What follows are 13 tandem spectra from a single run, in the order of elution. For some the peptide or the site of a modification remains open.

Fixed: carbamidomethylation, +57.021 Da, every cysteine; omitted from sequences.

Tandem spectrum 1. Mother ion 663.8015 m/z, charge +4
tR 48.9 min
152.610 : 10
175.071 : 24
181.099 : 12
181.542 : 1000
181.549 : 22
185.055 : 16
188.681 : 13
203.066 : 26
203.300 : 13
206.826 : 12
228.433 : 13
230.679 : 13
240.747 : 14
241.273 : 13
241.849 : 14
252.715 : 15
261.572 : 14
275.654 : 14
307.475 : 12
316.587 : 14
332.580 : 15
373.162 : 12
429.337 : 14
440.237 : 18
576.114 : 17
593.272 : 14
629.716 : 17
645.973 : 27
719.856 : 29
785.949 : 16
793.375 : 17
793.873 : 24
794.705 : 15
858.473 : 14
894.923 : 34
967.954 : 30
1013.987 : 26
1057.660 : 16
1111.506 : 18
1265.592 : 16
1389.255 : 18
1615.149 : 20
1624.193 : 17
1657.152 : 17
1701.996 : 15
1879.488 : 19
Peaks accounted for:
| m/z | ion |
|---|---|
| 175.071 | a2 |
| 185.055 | b2-H2O |
| 203.066 | b2 |
| 440.237 | y3 |
| 719.856 | y12 2+ |
| 793.375 | y13 2+ |
| 793.873 | y13 2+ isotope |
| 967.954 | y16 2+ |
Call: DSASEEVFTTM(ox)ASVCHTLMVQHR
Reliability: 55%
Lower-ranked matches: other (confidence 45%)
Observed mass: 2651.177 Da

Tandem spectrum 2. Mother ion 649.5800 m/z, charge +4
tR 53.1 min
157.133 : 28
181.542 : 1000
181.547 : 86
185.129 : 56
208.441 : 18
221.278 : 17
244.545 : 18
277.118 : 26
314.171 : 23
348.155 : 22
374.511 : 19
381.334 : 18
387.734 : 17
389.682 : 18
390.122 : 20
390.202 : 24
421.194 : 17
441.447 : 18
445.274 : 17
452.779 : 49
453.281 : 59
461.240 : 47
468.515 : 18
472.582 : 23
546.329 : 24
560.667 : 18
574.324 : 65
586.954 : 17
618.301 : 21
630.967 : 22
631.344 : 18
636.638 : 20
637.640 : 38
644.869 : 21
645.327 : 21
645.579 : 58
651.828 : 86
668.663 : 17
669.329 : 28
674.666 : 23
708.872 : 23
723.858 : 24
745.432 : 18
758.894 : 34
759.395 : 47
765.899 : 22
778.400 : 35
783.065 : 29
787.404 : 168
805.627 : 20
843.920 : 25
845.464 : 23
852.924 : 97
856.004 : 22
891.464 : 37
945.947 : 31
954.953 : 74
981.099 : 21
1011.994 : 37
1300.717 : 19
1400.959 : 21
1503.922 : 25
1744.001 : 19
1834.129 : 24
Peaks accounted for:
| m/z | ion |
|---|---|
| 157.133 | a2 |
| 185.129 | b2 |
| 314.171 | b3 |
| 348.155 | int. AEF |
| 390.202 | int. EFI |
| 461.240 | b4 |
| 472.582 | y12 3+ |
| 546.329 | a5 |
| 574.324 | b5 |
| 645.327 | p-NH3 4+ |
| 645.579 | p-NH3 4+ isotope |
| 651.828 | y11 2+ |
| 674.666 | y18 3+ |
| 758.894 | y13 2+ |
| 759.395 | y13 2+ isotope |
| 778.400 | y14-H2O 2+ |
| 787.404 | y14 2+ |
| 843.920 | y15-H2O 2+ |
| 852.924 | y15 2+ |
| 891.464 | b8 |
| 945.947 | y17-H2O 2+ |
| 954.953 | y17 2+ |
Call: LAEFIIGM(ox)MGTLCAPARDEEVKK
Reliability: 90%
Theoretical neutral mass: 2594.2907 Da
Bonds covered: 10 of 22
Source protein: T-complex protein 11-like protein 1 (TCP11L1, Q9NUJ3)
Observed mass: 2594.291 Da

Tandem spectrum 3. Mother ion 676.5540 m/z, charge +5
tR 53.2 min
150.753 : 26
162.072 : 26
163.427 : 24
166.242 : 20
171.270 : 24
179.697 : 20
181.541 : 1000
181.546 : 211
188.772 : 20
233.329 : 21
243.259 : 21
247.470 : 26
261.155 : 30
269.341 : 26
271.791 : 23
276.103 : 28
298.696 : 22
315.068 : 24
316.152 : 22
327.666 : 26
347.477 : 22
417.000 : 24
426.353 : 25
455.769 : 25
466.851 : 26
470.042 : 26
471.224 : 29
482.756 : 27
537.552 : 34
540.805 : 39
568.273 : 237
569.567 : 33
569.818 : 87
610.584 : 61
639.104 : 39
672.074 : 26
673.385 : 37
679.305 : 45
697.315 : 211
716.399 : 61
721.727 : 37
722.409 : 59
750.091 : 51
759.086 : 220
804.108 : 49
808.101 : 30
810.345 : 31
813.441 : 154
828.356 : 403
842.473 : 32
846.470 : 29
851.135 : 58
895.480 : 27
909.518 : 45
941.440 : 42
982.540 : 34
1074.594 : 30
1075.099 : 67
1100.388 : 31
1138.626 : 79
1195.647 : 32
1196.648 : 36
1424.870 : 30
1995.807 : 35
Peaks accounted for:
| m/z | ion |
|---|---|
| 261.155 | y2 |
| 471.224 | y8 2+ |
| 482.756 | b9-NH3 2+ |
| 540.805 | b10 2+ |
| 568.273 | y5 |
| 673.385 | b18 3+ |
| 679.305 | y6-H2O |
| 697.315 | y6 |
| 716.399 | b19 3+ |
| 759.086 | b20 3+ |
| 810.345 | y7-H2O |
| 813.441 | b21 3+ |
| 828.356 | y7 |
| 851.135 | b22 3+ |
| 909.518 | b16 2+ |
| 941.440 | y8 |
Call: LPAKDIQTNVYIKHPVSLEQYLMEGSYNK
Reliability: 90%
Theoretical neutral mass: 3377.7330 Da
Bonds covered: 10 of 28
Source protein: 26S proteasome non-ATPase regulatory subunit 8 (PSMD8, P48556)
Observed mass: 3377.734 Da

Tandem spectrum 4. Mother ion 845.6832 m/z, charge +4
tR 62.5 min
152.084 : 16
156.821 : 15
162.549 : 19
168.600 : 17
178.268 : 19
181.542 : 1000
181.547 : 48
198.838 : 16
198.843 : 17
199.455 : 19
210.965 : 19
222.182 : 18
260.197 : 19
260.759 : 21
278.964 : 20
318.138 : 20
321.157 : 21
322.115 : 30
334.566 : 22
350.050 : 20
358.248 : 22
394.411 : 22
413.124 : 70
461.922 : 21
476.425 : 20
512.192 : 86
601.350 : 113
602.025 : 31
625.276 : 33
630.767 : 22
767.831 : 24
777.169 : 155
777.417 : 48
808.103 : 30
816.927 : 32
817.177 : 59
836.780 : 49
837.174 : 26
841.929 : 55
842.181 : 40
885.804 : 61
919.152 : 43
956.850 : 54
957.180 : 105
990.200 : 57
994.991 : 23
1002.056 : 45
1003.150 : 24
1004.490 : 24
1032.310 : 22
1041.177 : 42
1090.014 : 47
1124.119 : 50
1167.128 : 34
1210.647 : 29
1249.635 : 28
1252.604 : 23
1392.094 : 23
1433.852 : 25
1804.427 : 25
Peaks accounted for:
| m/z | ion |
|---|---|
| 260.197 | y2 |
| 413.124 | b3 |
| 512.192 | b4 |
| 601.350 | y11 2+ |
| 625.276 | b5 |
| 630.767 | b12-H2O 2+ |
| 816.927 | y30 4+ |
| 817.177 | y30 4+ isotope |
| 919.152 | y26 3+ |
| 956.850 | y27 3+ |
| 957.180 | y27 3+ isotope |
| 1002.056 | y18 2+ |
| 1003.150 | b28 3+ |
| 1090.014 | b20 2+ |
| 1167.128 | y22 2+ |
| 1210.647 | y23 2+ |
Call: DCHVLTFSSSGSVSDHLVLHPQLATGNFIIK
Reliability: 90%
Theoretical neutral mass: 3378.7031 Da
Bonds covered: 10 of 30
Source protein: E3 ubiquitin-protein ligase UBR4 (UBR4, Q5T4S7)
Observed mass: 3378.704 Da

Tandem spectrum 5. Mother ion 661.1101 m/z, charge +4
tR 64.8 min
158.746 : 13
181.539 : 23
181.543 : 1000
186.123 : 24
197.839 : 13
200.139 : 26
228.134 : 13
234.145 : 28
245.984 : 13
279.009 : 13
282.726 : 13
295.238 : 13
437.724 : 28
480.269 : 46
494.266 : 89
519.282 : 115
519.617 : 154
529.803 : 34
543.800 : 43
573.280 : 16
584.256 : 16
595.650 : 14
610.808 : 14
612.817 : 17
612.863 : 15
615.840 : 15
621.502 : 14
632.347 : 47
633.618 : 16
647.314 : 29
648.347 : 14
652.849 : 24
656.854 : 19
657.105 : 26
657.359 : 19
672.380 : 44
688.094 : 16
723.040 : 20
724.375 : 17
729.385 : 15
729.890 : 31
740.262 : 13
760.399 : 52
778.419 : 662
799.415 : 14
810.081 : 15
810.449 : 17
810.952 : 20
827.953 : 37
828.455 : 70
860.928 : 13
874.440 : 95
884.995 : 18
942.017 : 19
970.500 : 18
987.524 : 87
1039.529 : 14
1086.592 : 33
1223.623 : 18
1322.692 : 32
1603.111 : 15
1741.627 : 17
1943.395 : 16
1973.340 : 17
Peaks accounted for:
| m/z | ion |
|---|---|
| 186.123 | int. GK |
| 200.139 | int. LN-CO |
| 228.134 | int. LN |
| 234.145 | y2 |
| 437.724 | b8 2+ |
| 494.266 | b9 2+ |
| 519.282 | y14 3+ |
| 519.617 | y14 3+ isotope |
| 543.800 | b10 2+ |
| 584.256 | int. PDIEE |
| 615.840 | y11 2+ |
| 647.314 | b6 |
| 656.854 | p-NH3 4+ |
| 657.105 | p-NH3 4+ isotope |
| 657.359 | p-NH3 4+ 2nd isotope |
| 672.380 | y12 2+ |
| 729.890 | y13 2+ |
| 760.399 | b7 |
| 778.419 | y14 2+ |
| 827.953 | y15 2+ |
| 828.455 | y15 2+ isotope |
| 874.440 | b8 |
| 970.500 | b9-NH3 |
| 987.524 | b9 |
| 1086.592 | b10 |
Call: AGKNEFLNLVPDIEEIRPSSVVSK
Reliability: 90%
Theoretical neutral mass: 2640.4123 Da
Bonds covered: 9 of 23
Source protein: Kinesin-like protein KIF1B (KIF1B, O60333)
Observed mass: 2640.411 Da

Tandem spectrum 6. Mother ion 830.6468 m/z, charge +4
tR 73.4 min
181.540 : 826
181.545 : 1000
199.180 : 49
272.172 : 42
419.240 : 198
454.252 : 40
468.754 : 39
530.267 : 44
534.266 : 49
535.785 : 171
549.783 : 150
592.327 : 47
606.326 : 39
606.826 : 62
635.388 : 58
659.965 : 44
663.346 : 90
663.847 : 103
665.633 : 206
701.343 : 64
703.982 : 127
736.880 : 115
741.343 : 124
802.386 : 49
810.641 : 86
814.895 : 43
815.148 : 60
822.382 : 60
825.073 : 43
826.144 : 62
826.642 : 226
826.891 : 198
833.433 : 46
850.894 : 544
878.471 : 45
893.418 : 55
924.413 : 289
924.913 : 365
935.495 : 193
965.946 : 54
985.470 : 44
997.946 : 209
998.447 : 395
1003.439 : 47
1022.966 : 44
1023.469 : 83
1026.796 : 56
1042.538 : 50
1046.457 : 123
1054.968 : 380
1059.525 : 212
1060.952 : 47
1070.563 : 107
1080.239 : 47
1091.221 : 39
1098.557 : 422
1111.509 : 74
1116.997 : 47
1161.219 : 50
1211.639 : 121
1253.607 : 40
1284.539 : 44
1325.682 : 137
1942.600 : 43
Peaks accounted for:
| m/z | ion |
|---|---|
| 199.180 | a2 |
| 272.172 | y2 |
| 419.240 | y3 |
| 530.267 | y8 2+ |
| 534.266 | y4 |
| 549.783 | b11 2+ |
| 606.326 | b12 2+ |
| 635.388 | b6 |
| 663.346 | b13 2+ |
| 663.847 | b13 2+ isotope |
| 665.633 | y16 3+ |
| 736.880 | b14 2+ |
| 741.343 | y18 3+ |
| 822.382 | y13 2+ |
| 826.144 | p-H2O 4+ |
| 833.433 | y6 |
| 850.894 | y14 2+ |
| 878.471 | b9 |
| 924.413 | y15 2+ |
| 924.913 | y15 2+ isotope |
| 935.495 | b10 |
| 965.946 | y16-CH4SO 2+ |
| 997.946 | y16 2+ |
| 998.447 | y16 2+ isotope |
| 1022.966 | y17-CH4SO 2+ |
| 1023.469 | y17-CH4SO 2+ isotope |
| 1046.457 | y17-NH3 2+ |
| 1054.968 | y17 2+ |
| 1059.525 | y8 |
| 1070.563 | a11 |
| 1098.557 | b11 |
| 1111.509 | y18 2+ |
| 1211.639 | b12 |
| 1253.607 | y10 |
| 1325.682 | b13 |
Call: LITHGLGGEGYLNFM(ox)GNEFGHPEWLDFPR
Reliability: 99%
Theoretical neutral mass: 3318.5557 Da
Bonds covered: 15 of 28
Source protein: 1,4-alpha-glucan-branching enzyme (GBE1, Q04446)
Observed mass: 3318.558 Da

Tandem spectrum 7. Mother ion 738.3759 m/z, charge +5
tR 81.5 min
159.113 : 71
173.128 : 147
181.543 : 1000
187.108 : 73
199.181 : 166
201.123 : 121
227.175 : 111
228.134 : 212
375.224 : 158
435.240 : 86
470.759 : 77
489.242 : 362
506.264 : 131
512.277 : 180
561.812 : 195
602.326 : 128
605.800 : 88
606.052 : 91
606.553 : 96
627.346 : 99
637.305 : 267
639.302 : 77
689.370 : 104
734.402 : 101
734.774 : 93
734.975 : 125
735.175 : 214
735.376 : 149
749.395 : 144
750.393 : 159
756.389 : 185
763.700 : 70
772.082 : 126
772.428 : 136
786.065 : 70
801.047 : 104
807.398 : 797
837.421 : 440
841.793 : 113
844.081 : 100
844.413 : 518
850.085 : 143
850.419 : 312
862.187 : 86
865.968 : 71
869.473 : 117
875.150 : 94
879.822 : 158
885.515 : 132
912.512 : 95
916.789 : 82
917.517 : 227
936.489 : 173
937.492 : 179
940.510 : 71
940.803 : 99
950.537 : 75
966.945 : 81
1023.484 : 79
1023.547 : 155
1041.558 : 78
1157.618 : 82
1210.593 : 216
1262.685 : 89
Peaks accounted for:
| m/z | ion |
|---|---|
| 228.134 | b2 |
| 375.224 | y3 |
| 506.264 | int. FTKE |
| 627.346 | b6 |
| 734.774 | p-H2O 5+ |
| 734.975 | p-NH3 5+ |
| 735.175 | p-NH3 5+ isotope |
| 735.376 | p-NH3 5+ 2nd isotope |
| 756.389 | b7 |
| 807.398 | y20 3+ |
| 850.085 | y21 3+ |
| 850.419 | y21 3+ isotope |
| 869.473 | b8 |
| 912.512 | a9 |
| 916.789 | y23 3+ |
| 940.510 | b9 |
| 1023.547 | b10-H2O |
| 1041.558 | b10 |
| 1210.593 | y20 2+ |
Call: LNATNIELATVQPGQNFHM(ox)FTKEELEEVIKDI
Reliability: 85%
Lower-ranked matches: other (confidence 15%)
Theoretical neutral mass: 3686.8502 Da
Bonds covered: 9 of 31
Source protein: Proteasome subunit alpha type-5 (PSMA5, P28066)
Observed mass: 3686.843 Da

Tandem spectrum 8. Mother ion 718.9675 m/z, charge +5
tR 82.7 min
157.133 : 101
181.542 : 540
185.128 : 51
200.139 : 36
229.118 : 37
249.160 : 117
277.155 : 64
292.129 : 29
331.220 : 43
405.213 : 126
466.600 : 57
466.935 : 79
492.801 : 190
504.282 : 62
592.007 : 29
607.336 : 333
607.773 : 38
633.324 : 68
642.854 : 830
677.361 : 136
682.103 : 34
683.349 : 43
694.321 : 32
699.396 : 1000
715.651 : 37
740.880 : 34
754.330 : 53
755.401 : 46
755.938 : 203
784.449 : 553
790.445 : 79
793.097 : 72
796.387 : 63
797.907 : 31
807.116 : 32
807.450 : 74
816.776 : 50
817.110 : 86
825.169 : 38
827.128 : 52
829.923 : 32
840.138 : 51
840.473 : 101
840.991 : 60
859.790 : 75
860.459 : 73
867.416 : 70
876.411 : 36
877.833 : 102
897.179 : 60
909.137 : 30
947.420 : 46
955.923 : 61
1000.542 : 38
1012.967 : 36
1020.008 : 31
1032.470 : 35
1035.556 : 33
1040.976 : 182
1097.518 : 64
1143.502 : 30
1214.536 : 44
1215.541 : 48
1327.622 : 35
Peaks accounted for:
| m/z | ion |
|---|---|
| 157.133 | int. AI-CO |
| 185.128 | int. AI |
| 229.118 | int. VE |
| 249.160 | a2 |
| 277.155 | b2 |
| 292.129 | int. YQ |
| 331.220 | y2 |
| 405.213 | b3 |
| 466.600 | y13 3+ |
| 466.935 | y13 3+ isotope |
| 492.801 | y9 2+ |
| 504.282 | b4 |
| 607.336 | y11 2+ |
| 633.324 | b5 |
| 642.854 | y12 2+ |
| 699.396 | y13 2+ |
| 755.401 | y22 3+ |
| 755.938 | y14 2+ |
| 784.449 | y15 2+ |
| 793.097 | y23 3+ |
| 796.387 | b6 |
| 816.776 | y24 3+ |
| 817.110 | y24 3+ isotope |
| 840.991 | y16 2+ |
| 859.790 | y25 3+ |
| 867.416 | b7 |
| 955.923 | b17 2+ |
| 1032.470 | b19-NH3 2+ |
| 1035.556 | y20 2+ |
| 1040.976 | b19 2+ |
| 1097.518 | b20 2+ |
| 1143.502 | b9 |
| 1214.536 | b10 |
| 1215.541 | b10 isotope |
| 1327.622 | b11 |
Call: LYQVEYAM(ox)EAIGHAGTCLGILANDGVLLAAERR
Reliability: 99%
Theoretical neutral mass: 3589.8021 Da
Bonds covered: 19 of 32
Source protein: Proteasome subunit alpha type-4 (PSMA4, P25789)
Observed mass: 3589.801 Da

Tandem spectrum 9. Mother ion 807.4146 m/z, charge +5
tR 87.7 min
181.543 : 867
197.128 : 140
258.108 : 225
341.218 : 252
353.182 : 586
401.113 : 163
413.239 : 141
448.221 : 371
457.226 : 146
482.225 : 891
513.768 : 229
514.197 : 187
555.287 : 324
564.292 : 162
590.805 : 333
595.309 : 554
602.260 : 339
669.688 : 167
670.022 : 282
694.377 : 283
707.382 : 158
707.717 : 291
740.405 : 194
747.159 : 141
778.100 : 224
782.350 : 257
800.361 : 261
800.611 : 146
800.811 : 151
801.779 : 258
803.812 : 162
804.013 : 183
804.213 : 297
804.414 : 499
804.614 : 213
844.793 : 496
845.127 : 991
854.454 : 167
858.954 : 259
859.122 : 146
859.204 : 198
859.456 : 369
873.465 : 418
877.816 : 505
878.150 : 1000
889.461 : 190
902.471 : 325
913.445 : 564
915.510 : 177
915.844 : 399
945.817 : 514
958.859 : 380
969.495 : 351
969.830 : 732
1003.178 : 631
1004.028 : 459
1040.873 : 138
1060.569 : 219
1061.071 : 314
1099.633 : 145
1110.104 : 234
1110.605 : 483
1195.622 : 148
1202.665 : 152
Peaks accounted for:
| m/z | ion |
|---|---|
| 401.113 | b3-NH3 |
| 514.197 | b4-NH3 |
| 602.260 | b5 |
| 782.350 | b7-H2O |
| 800.361 | b7 |
| 803.812 | p-H2O 5+ |
| 804.013 | p-NH3 5+ |
| 804.213 | p-NH3 5+ isotope |
| 804.414 | p-NH3 5+ 2nd isotope |
| 804.614 | p-NH3 5+ 3rd isotope |
| 859.122 | y22 3+ |
| 859.456 | y22 3+ isotope |
| 873.465 | y7 |
| 913.445 | b8 |
| 945.817 | y24 3+ |
| 969.495 | y25 3+ |
| 969.830 | y25 3+ isotope |
| 1003.178 | y26 3+ |
| 1040.873 | y27 3+ |
| 1099.633 | y9 |
| 1195.622 | y20 2+ |
Call: QCELAPTLLTAMEGKPQPQQDSLM(ox)HLLIPTLFHMK
Reliability: 80%
Lower-ranked matches: QCELAPTLLTAM(ox)EGKPQPQQDSLMHLLIPTLFHMK (confidence 5%); other (confidence 15%)
Same sequence; the site is what is uncertain.
Source protein: Proteasome adapter and scaffold protein ECM29 (ECPAS, Q5VYK3)
Observed mass: 4032.037 Da

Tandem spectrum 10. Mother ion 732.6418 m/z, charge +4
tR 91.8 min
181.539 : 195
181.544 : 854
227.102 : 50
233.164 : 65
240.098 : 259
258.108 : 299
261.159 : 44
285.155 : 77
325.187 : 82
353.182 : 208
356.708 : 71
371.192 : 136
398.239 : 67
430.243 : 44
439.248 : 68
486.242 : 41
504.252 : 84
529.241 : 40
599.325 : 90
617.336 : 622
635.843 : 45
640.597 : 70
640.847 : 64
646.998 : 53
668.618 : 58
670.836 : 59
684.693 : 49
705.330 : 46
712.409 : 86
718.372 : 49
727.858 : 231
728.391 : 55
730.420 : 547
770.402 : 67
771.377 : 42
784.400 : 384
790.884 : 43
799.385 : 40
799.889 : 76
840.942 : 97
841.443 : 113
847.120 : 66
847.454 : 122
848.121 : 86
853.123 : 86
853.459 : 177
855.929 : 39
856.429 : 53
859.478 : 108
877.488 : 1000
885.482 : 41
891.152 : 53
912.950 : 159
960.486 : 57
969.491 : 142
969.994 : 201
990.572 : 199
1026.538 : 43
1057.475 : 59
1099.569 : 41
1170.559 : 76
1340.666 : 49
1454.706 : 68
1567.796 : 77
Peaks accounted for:
| m/z | ion |
|---|---|
| 227.102 | int. PE |
| 233.164 | int. LF-CO |
| 240.098 | b2-H2O |
| 258.108 | b2 |
| 261.159 | int. LF |
| 285.155 | int. GLN |
| 353.182 | b3-H2O |
| 356.708 | y6-H2O 2+ |
| 371.192 | b3 |
| 398.239 | int. LGLN |
| 430.243 | y7-H2O 2+ |
| 439.248 | y7 2+ |
| 486.242 | y4-H2O |
| 504.252 | y4 |
| 599.325 | y5-H2O |
| 617.336 | y5 |
| 705.330 | b12-H2O 2+ |
| 712.409 | y6-H2O |
| 728.391 | p-NH3 4+ |
| 730.420 | y6 |
| 799.385 | b14 2+ |
| 799.889 | b14 2+ isotope |
| 853.123 | y22 3+ |
| 853.459 | y22 3+ isotope |
| 855.929 | b15 2+ |
| 856.429 | b15 2+ isotope |
| 859.478 | y7-H2O |
| 877.488 | y7 |
| 912.950 | b16 2+ |
| 960.486 | b17-H2O 2+ |
| 969.491 | b17 2+ |
| 969.994 | b17 2+ isotope |
| 990.572 | y8 |
| 1099.569 | b19 2+ |
Call: EQLPESAYMHQLLGLNLLFLLSQNR
Reliability: 90%
Theoretical neutral mass: 2926.5375 Da
Bonds covered: 10 of 24
Source protein: 26S proteasome non-ATPase regulatory subunit 8 (PSMD8, P48556)
Observed mass: 2926.538 Da

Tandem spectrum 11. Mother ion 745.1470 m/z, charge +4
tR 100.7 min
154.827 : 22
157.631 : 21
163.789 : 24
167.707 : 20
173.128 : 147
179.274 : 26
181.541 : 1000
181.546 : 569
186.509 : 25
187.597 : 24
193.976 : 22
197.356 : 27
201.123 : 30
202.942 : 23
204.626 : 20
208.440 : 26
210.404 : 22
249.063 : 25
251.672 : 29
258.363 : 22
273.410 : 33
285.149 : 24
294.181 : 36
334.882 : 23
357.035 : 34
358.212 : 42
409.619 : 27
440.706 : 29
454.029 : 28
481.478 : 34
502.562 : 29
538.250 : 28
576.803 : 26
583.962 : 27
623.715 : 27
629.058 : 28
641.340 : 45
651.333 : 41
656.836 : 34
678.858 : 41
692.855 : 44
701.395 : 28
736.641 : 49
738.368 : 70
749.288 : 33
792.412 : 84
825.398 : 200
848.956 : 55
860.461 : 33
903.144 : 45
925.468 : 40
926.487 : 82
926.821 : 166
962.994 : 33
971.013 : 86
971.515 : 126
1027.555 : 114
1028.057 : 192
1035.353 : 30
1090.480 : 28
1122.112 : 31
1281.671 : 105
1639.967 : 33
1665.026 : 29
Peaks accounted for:
| m/z | ion |
|---|---|
| 173.128 | a2 |
| 201.123 | b2 |
| 294.181 | y2 |
| 358.212 | int. IPF |
| 538.250 | y4 |
| 641.340 | y11 2+ |
| 651.333 | y5 |
| 738.368 | y6 |
| 792.412 | b14 2+ |
| 825.398 | y7 |
| 848.956 | b15 2+ |
| 926.487 | y24 3+ |
| 926.821 | y24 3+ isotope |
| 971.013 | b17 2+ |
| 971.515 | b17 2+ isotope |
| 1027.555 | b18 2+ |
| 1028.057 | b18 2+ isotope |
| 1281.671 | y11 |
Call: SLAQEALRDVLSYHIPFLVSSIEDFK
Reliability: 90%
Theoretical neutral mass: 2976.5597 Da
Bonds covered: 10 of 25
Source protein: Nck-associated protein 1 (NCKAP1, Q9Y2A7)
Observed mass: 2976.559 Da

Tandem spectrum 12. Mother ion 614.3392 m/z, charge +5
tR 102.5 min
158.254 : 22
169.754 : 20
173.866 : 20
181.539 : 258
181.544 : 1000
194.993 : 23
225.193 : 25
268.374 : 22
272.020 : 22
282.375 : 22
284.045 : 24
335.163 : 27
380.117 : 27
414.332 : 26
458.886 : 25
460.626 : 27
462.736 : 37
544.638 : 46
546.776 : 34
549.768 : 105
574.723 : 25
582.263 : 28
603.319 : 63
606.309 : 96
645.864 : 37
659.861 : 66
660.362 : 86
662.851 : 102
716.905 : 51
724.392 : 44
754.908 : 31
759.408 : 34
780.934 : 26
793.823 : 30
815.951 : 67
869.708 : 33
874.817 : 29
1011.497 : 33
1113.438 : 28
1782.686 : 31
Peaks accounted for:
| m/z | ion |
|---|---|
| 462.736 | y7 2+ |
| 549.768 | y9 2+ |
| 603.319 | b10 2+ |
| 606.309 | y10 2+ |
| 659.861 | b11 2+ |
| 660.362 | b11 2+ isotope |
| 662.851 | y11 2+ |
| 754.908 | y13 2+ |
| 759.408 | b7-H2O |
| 815.951 | b14 2+ |
| 1011.497 | y8 |
Call: IPQVTTHWLEILQALLLSSNQELQHR
Reliability: 90%
Theoretical neutral mass: 3066.6615 Da
Bonds covered: 9 of 25
Source protein: Protein unc-45 homolog A (UNC45A, Q9H3U1)
Observed mass: 3066.660 Da

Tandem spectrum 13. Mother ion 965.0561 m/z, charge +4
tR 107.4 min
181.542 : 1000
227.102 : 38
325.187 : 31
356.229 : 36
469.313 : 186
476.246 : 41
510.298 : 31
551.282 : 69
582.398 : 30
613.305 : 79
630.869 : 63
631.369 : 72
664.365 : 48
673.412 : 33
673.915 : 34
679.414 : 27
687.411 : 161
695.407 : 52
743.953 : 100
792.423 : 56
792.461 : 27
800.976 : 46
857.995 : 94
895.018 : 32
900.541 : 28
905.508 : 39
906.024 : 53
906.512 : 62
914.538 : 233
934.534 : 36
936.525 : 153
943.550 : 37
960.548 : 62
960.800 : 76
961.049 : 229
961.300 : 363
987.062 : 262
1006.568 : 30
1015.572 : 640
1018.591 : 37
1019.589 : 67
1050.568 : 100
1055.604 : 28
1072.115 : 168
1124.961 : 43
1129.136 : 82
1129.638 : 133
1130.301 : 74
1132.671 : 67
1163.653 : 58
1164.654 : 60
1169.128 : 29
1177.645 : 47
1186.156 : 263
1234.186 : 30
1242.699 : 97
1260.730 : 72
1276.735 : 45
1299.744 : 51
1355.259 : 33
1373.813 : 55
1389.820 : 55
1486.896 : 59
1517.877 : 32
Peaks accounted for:
| m/z | ion |
|---|---|
| 227.102 | int. PE |
| 325.187 | int. PNI |
| 356.229 | b4 |
| 469.313 | b5 |
| 476.246 | y6 |
| 510.298 | b10 2+ |
| 551.282 | int. PEPNI |
| 613.305 | y7 |
| 630.869 | b12 2+ |
| 631.369 | b12 2+ isotope |
| 664.365 | int. PEPNIL |
| 679.414 | int. PNILQL |
| 687.411 | b13 2+ |
| 695.407 | b7 |
| 743.953 | b14 2+ |
| 792.461 | b8 |
| 800.976 | b15 2+ |
| 857.995 | b16 2+ |
| 895.018 | y18 2+ |
| 906.024 | b17-NH3 2+ |
| 906.512 | b9 |
| 914.538 | b17 2+ |
| 934.534 | b18-NH3 2+ |
| 936.525 | y10 |
| 960.548 | p-H2O 4+ |
| 960.800 | p-NH3 4+ |
| 961.049 | p-NH3 4+ isotope |
| 961.300 | p-NH3 4+ 2nd isotope |
| 987.062 | y20 2+ |
| 1006.568 | y21-H2O 2+ |
| 1015.572 | y21 2+ |
| 1019.589 | b10 |
| 1050.568 | y11 |
| 1072.115 | y22 2+ |
| 1129.136 | y23 2+ |
| 1129.638 | y23 2+ isotope |
| 1130.301 | y33 3+ |
| 1132.671 | b11 |
| 1163.653 | y12 |
| 1164.654 | y12 isotope |
| 1177.645 | y24-NH3 2+ |
| 1186.156 | y24 2+ |
| 1234.186 | y25-NH3 2+ |
| 1242.699 | y25 2+ |
| 1260.730 | b12 |
| 1276.735 | y13 |
| 1373.813 | b13 |
| 1389.820 | y14 |
| 1486.896 | b14 |
| 1517.877 | y15 |
Call: GKGLLPEPNILQLLNNLGPSASLQLLLNPLLHGSAGGK
Reliability: 99%
Theoretical neutral mass: 3856.1938 Da
Bonds covered: 23 of 37
Source protein: Ribonucleoprotein PTB-binding 1 (RAVER1, Q8IY67)
Observed mass: 3856.195 Da

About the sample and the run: The sample was obtained from Homo sapiens. Recorded for this sample: strain: HCT116; material: cells; genotype: RPN11 biotin-TEV tagged knock-in; treatment: in situ SDA UV crosslinking. Digestion was done with trypsin. The experiment used Orbitrap Eclipse as its mass spectrometer.